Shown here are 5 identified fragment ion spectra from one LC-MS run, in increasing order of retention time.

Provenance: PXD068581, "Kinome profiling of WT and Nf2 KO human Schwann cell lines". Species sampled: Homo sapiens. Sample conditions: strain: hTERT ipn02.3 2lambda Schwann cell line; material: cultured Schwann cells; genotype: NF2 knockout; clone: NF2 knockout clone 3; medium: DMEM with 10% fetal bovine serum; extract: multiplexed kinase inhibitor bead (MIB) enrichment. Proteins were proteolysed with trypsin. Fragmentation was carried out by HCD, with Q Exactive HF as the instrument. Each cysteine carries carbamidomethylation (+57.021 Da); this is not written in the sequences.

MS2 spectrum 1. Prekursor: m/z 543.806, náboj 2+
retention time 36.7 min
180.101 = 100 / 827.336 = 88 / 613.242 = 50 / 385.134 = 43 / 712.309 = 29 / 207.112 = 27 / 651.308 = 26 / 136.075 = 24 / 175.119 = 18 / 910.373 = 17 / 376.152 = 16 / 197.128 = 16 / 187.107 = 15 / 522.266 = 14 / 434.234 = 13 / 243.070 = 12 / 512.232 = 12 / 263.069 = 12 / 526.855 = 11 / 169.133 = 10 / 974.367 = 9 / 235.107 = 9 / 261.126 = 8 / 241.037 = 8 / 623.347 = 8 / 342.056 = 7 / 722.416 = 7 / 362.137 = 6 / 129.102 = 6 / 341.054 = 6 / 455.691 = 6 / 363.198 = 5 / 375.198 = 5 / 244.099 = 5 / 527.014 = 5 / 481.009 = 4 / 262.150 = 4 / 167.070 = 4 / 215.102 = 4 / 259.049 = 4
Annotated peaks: {"175.12": "y1 +R", "623.35": "y5", "722.42": "y6 +V", "136.08": "immonium Y"}
Candidates:
#1 GAVHVYATLR 90%

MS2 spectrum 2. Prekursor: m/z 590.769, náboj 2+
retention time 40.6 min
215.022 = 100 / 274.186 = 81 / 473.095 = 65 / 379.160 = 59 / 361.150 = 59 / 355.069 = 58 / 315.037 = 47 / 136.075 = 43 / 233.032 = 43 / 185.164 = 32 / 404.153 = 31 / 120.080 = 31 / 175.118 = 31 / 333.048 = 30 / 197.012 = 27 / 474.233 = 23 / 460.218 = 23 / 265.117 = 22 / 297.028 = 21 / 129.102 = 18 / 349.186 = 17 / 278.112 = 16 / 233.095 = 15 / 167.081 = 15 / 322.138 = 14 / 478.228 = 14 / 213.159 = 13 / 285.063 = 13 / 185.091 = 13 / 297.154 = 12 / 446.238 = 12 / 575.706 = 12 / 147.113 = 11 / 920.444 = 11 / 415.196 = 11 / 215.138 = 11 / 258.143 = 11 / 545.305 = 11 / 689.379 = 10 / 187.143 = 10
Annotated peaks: {"147.11": "y1 +K", "689.38": "y6", "920.44": "y8 +AC", "129.10": "y1-H2O", "258.14": "y2-NH3", "233.10": "a2"}
Candidates:
#1 EMACSIVDQK 90%

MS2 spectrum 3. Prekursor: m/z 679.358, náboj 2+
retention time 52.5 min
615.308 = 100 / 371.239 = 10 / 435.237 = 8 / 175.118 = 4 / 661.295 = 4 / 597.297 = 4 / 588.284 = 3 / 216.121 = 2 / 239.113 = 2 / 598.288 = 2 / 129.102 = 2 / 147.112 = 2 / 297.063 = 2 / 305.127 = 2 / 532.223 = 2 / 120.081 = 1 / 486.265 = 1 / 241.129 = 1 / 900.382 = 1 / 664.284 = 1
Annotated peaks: {"147.11": "y1 +K", "239.11": "b2 +HT", "900.38": "b8", "129.10": "y1-H2O", "597.30": "b11-H2O^2+", "120.08": "immonium F"}
Candidates:
#1 HTAAENEFVVLK 90%

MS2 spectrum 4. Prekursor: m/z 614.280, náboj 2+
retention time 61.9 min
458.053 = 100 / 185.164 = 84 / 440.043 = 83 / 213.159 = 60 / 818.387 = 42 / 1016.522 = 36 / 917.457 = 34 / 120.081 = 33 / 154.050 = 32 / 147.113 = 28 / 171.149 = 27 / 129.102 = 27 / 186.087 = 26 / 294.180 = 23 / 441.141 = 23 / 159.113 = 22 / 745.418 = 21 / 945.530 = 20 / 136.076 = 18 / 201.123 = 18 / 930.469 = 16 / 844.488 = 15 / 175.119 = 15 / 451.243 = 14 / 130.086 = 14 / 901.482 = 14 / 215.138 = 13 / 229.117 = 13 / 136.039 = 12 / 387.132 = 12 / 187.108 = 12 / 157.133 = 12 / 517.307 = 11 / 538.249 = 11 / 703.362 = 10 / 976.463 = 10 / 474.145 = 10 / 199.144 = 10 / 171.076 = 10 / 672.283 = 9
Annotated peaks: {"147.11": "y1 +K", "294.18": "y2 +F", "538.25": "y4 +ED", "129.10": "y1-H2O", "130.09": "y1-NH3", "976.46": "y8-NH3", "171.08": "b2-CH4SO", "120.08": "immonium F"}
Candidates:
#1 SM[Oxidation]QDLVEDFK 90%
Another precursor seems to contribute: LVVVDENDVVK/2 at m/z 614.84, with b2 213.16, y6 703.36, y7 818.39, y8 917.46, y9 1016.52

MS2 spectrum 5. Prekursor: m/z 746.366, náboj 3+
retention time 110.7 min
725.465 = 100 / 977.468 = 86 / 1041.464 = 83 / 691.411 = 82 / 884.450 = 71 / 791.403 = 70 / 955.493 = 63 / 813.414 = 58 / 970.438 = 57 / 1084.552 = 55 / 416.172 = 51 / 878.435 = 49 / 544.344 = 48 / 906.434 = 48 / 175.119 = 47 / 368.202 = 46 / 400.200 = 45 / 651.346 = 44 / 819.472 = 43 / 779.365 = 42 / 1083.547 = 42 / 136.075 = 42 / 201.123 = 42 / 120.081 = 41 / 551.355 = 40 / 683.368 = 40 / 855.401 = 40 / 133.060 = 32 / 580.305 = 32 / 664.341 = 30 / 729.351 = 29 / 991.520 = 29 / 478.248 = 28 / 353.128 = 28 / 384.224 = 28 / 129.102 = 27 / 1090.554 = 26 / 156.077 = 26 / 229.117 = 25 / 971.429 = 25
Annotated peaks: {"175.12": "y1 +R", "580.31": "y4 +YIE", "651.35": "y5 +A", "855.40": "y7 +GM[Oxidation]", "970.44": "y8 +D", "1041.46": "y9 +A", "551.36": "b5", "813.41": "b7 +DM[Oxidation]", "884.45": "b8 +A", "955.49": "b9 +A", "1083.55": "b10 +Q", "791.40": "y7-CH4SO", "906.43": "y8-CH4SO", "977.47": "y9-CH4SO", "1090.55": "y10-CH4SO", "384.22": "int AAQI", "136.08": "immonium Y", "1084.55": "b10 isotope"}
Candidates:
#1 LPQLVDM[Oxidation]AAQIADGM[Oxidation]AYIER 98%